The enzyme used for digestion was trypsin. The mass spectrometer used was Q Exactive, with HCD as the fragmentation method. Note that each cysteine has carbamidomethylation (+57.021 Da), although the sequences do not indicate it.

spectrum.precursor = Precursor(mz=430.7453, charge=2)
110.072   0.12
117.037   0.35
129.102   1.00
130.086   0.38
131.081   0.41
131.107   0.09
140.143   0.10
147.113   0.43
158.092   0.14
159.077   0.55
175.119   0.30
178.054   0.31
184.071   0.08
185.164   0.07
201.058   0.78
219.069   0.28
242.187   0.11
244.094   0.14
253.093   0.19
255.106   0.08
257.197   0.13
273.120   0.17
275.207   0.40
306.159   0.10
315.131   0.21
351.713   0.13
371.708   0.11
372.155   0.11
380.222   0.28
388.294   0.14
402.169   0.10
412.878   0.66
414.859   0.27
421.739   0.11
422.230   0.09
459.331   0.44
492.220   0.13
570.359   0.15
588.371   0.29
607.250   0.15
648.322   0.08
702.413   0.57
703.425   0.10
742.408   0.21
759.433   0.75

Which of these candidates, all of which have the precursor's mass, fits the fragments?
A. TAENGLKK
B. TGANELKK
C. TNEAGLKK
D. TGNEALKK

D, TGNEALKK.

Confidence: very strong
Peaks accounted for:
y1-H2O: 129.102
y1-NH3: 130.086
a2: 131.081
y1: 147.113
b2: 159.077
internal LK: 242.187
internal NE: 244.094
b3-H2O: 255.106
y2-H2O: 257.197
b3: 273.120
y2: 275.207
internal NEA: 315.131
y6 2+: 351.713
y7-NH3 2+: 371.708
y7 2+: 380.222
y3: 388.294
b4: 402.169
precursor-H2O 2+: 421.739
precursor-NH3 2+: 422.230
y4: 459.331
y5-H2O: 570.359
y5: 588.371
y6: 702.413
y7-NH3: 742.408
y7: 759.433